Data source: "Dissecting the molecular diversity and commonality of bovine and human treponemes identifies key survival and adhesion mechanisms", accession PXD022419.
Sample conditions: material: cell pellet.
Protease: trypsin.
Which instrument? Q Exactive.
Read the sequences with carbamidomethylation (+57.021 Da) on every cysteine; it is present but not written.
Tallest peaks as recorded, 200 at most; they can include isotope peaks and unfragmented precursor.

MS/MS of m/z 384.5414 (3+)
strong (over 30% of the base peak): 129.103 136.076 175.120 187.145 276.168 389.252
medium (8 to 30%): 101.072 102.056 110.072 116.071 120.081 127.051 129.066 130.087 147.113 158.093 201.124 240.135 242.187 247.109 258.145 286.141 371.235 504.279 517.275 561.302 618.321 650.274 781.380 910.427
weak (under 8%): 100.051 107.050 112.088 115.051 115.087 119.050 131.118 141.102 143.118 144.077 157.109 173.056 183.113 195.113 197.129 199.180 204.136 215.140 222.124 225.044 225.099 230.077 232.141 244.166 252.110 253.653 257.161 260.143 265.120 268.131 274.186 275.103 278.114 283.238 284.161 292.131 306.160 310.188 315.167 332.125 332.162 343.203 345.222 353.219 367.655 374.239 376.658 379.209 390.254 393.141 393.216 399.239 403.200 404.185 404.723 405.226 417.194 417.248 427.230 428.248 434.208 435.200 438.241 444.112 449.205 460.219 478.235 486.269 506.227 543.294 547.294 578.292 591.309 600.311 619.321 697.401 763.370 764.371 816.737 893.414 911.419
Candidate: LKEYGGDITR (98%)
PTMs: none | Chemical formula: C50H82N14O17 | Precursor mass error: +3.6 ppm | Explained intensity: 53% | Bond coverage: 8 of 9 | From protein: ATP-dependent protease subunit HslV (hslV, A0AA87NP18) | Position in protein: 72-81 | Measured neutral mass: 1150.602 Da
Assignments: 102.056 [E immonium] | 112.088 [R-NH3 immonium] | 115.051 [int. GG] | 136.076 [Y immonium] | 157.109 [y(1)-H2O] | 158.093 [y(1)-NH3] | 173.056 [int. GD] | 175.120 [y(1)] | 187.145 [int. IT-CO] | 197.129 [int. IT-H2O] | 215.140 [int. IT] | 230.077 [int. GGD] | 240.135 [int. KE-H2O] | 242.187 [b(2)] | 258.145 [int. KE] | 276.168 [y(2)] | 278.114 [int. YGG] | 286.141 [int. GDI] | 353.219 [b(3)-H2O] | 389.252 [y(3)] | 390.254 [y(3) 13C] | 393.141 [int. YGGD] | 486.269 [y(4)-H2O] | 504.279 [y(4)] | 543.294 [y(5)-H2O] | 561.302 [y(5)] | 591.309 [b(5)] | 600.311 [y(6)-H2O] | 618.321 [y(6)] | 619.321 [y(6) 13C] | 763.370 [b(7)] | 764.371 [b(7) 13C] | 781.380 [y(7)] | 910.427 [y(8)]